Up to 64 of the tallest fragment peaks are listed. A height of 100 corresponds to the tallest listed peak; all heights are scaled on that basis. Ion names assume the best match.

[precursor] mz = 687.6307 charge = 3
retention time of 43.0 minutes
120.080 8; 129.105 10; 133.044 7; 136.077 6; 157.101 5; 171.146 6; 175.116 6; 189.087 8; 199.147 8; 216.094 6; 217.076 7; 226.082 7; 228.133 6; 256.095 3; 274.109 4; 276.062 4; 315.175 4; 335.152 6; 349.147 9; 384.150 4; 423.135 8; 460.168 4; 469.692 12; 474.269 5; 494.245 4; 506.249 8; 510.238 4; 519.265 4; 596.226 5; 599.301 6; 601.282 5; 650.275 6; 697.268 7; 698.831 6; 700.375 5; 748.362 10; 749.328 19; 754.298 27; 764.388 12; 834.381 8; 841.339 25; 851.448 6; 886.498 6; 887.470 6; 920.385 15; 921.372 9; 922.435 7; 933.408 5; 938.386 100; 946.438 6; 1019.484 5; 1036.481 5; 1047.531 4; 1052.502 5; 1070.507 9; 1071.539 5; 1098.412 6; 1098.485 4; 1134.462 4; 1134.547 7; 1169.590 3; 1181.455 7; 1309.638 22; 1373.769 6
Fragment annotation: y1 +R at 175.116; y2 +C[+57.0215] at 335.152; y4 +TC[+57.0215] at 596.226; y5 +T at 697.268; y5++ at 349.147; y6 +G at 754.298; y7 +S at 841.339; y8 +P at 938.386; y8++ at 469.692; y9 +C[+57.0215] at 1098.412; b2 +VV at 199.147; b4 +FC[+57.0215] at 506.249; b7 +DAG at 749.328; y8-H2O at 920.385; y8-NH3 at 921.372; y10-H2O at 1181.455; a2 at 171.146; internal FC[+57.0215]D at 423.135; immonium F at 120.080; immonium C(cam) at 133.044
Call: VVFC[+57.0215]DAGITC[+57.0215]PSGTTC[+57.0215]C[+57.0215]R, probability 0.99
Formula: C82H133N25O29S4 | Calculated monoisotopic mass: 2059.8584 Da | Error: +5.8 ppm | Cleavages seen: 11 of 17 | Precursor neutral mass: 2059.870 Da | Order taken from the database: F3-C4, D5-G7, I8-T9, T15-C16

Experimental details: The specimen is from Cyprinus carpio. Experimental condition: material: skin mucus; treatment: Ichthyophthirius multifiliis exposure by cohabitation; time: 1 day post-exposure; group: exposed 1 day. Enzyme used for proteolysis: trypsin. Recorded on TripleTOF 5600.